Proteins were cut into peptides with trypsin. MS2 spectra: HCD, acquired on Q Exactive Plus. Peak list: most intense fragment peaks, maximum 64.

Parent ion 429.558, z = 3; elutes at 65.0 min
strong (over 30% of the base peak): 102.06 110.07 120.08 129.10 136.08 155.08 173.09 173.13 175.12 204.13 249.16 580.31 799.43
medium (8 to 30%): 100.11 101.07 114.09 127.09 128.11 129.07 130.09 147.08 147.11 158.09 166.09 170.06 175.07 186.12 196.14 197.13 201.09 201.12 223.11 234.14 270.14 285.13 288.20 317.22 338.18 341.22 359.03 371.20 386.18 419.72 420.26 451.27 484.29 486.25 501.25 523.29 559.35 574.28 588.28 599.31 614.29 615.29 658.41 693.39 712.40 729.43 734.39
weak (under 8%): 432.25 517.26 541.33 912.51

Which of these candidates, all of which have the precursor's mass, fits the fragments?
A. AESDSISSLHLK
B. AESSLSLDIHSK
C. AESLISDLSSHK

The answer is B, AESSLSLDIHSK. Matching the b and y ions to the spectrum gives 2 for A, 9 for B and 3 for C.

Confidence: 0.99
Identified fragments: immonium E = 102.06, immonium H = 110.07, y1-H2O+ = 129.10, y1-NH3+ = 130.09, y1+ = 147.11, a2+ = 173.09, b2+ = 201.09, y2+ = 234.14, internal IHS = 338.18, y3+ = 371.20, y4+ = 484.29, y5+ = 599.31, y6+ = 712.40, y7+ = 799.43, y8+ = 912.51